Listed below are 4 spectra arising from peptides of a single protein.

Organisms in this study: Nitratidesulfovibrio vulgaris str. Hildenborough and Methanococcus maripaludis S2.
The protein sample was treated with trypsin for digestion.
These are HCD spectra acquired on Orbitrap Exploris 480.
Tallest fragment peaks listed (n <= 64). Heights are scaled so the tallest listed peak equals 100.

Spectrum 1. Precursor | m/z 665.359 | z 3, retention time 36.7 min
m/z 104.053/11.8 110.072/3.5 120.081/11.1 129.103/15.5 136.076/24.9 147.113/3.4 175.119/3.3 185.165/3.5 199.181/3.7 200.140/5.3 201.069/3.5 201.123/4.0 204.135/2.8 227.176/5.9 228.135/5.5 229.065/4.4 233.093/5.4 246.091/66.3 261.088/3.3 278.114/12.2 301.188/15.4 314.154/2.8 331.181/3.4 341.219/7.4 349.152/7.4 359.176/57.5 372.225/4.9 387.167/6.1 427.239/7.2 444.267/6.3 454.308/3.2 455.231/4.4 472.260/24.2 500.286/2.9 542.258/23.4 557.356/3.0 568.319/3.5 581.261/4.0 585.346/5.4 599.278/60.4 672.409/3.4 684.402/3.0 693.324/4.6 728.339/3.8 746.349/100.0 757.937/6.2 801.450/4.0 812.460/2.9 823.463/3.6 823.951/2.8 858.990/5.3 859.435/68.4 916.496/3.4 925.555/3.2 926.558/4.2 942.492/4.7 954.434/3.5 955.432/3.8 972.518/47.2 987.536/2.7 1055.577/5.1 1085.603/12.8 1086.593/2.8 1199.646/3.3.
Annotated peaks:
147.11 y1 +K
204.14 y2 +G
301.19 y3 +P
372.23 y4 +A
500.29 y5 +Q
942.49 y9
1055.58 y10 +L
684.40 y13++ +LAK
757.94 y14++ +F
823.46 y15++ +M
278.11 b2 +YN
349.15 b3 +A
129.10 y1-H2O
261.09 b2-NH3
104.05 imm(M)
120.08 imm(F)
136.08 imm(Y)
First choice: YNAMFLAKLDEVVQAPGK (firm)

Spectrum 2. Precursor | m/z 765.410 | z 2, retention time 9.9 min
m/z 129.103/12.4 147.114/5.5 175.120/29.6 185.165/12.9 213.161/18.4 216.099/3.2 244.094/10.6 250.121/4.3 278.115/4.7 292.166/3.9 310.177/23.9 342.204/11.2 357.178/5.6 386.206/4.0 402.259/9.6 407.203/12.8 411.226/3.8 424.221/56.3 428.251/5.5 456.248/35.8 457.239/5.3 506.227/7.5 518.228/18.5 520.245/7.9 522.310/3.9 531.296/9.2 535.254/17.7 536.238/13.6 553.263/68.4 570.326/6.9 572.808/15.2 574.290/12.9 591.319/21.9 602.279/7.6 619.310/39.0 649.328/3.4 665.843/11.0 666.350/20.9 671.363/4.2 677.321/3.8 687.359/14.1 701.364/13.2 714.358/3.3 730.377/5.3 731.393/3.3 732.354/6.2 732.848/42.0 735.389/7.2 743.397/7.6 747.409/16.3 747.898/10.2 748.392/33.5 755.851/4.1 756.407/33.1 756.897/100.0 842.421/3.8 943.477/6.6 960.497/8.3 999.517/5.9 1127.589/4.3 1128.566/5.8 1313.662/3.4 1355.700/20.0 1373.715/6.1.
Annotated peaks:
175.12 y1 +R
402.26 y3 +AR
531.30 y4 +E
731.39 y6 +AE
960.50 y8 +TQ
572.81 y10++ +AL
665.84 y12++ +GE
701.36 y13++ +A
386.21 b4
457.24 b5 +A
570.33 b6 +L
671.36 b7 +T
999.52 b10 +QAE
1128.57 b11 +E
1355.70 b13 +AR
714.36 y6-NH3
842.42 y7-NH3
943.48 y8-NH3
1127.59 y10-NH3
1313.66 y12-NH3
756.41 prec-H2O++
756.90 prec-NH3++
First choice: KAGEALTQAEEARR (firm)

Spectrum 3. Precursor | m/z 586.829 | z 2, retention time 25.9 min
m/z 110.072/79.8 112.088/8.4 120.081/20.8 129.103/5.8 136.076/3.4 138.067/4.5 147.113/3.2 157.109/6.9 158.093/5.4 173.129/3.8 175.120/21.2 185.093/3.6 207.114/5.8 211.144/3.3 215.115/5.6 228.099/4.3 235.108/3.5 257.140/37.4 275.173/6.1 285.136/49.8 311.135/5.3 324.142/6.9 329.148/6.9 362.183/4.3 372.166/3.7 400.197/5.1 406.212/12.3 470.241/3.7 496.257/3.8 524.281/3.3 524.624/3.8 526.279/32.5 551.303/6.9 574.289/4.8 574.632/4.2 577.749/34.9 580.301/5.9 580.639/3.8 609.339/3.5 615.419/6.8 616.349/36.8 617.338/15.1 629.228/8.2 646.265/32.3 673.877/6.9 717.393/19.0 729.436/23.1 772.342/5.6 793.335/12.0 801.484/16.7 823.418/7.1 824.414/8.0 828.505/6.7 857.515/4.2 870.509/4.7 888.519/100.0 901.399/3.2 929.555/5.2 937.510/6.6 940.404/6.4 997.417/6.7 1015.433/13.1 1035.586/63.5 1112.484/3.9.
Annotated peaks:
175.12 y1 +R
615.42 y5
801.48 y7 +GE
888.52 y8 +S
1035.59 y9 +F
285.14 b2 +HF
372.17 b3 +S
157.11 y1-H2O
158.09 y1-NH3
870.51 y8-H2O
257.14 a2
207.11 internal FS-CO
235.11 internal FS
110.07 imm(H)
112.09 imm(R-NH3)
120.08 imm(F)
First choice: HFSGELLTLR (firm)
Likely co-fragmented peptide: RNEMDFFGR (2+, m/z 586.27): b3 400.20, y4 526.28, b5 646.27, y6 772.34, b6 793.34, b7 940.40, b8 997.42, y8 1015.43

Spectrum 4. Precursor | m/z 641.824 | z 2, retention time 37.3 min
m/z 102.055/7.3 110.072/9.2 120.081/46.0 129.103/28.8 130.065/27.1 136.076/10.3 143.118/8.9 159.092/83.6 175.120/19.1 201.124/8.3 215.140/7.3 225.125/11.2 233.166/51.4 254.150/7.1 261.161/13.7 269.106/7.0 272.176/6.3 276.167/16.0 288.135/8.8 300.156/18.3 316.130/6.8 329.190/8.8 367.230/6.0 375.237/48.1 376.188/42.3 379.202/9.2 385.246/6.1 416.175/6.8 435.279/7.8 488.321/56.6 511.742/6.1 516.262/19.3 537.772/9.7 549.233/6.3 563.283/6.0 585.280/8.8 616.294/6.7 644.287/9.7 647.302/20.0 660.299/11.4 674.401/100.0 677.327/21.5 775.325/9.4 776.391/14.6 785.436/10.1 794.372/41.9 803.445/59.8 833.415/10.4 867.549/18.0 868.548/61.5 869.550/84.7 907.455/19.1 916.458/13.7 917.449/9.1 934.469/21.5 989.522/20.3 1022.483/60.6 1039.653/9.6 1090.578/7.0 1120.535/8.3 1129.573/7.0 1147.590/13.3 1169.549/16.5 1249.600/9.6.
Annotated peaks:
379.20 y3 +MTK
516.26 y4 +H
647.30 y5 +M
794.37 y6 +F
907.46 y7 +I
1022.48 y8 +D
511.74 y8++
1169.55 y9 +F
585.28 y9++
261.16 b2 +LF
376.19 b3 +D
129.10 y1-H2O
233.17 a2
416.18 internal FMH
110.07 imm(H)
120.08 imm(F)
First choice: LFDIFMHMTK (firm)
Likely co-fragmented peptide: KVGYDNVGTWEWIVTR (3+, m/z 641.67): y1 175.12, y2 276.17, y3 375.24, y4 488.32, b5 563.28, y5 674.40, b6 677.33, y6 803.45, b8 833.42, b9 934.47, y7 989.52, y8 1090.58, y9 1147.59

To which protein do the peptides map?
Methyl-accepting chemotaxis protein, putative (DVU_2309, Q729P1, Nitratidesulfovibrio vulgaris).

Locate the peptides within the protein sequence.
YNAMFLAKLDEVVQAPGK (62-79), LFDIFMHMTK (104-113), HFSGELLTLR (349-358), KAGEALTQAEEARR (388-401).

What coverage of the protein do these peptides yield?
Covered: 52 of 695 residues = 7%.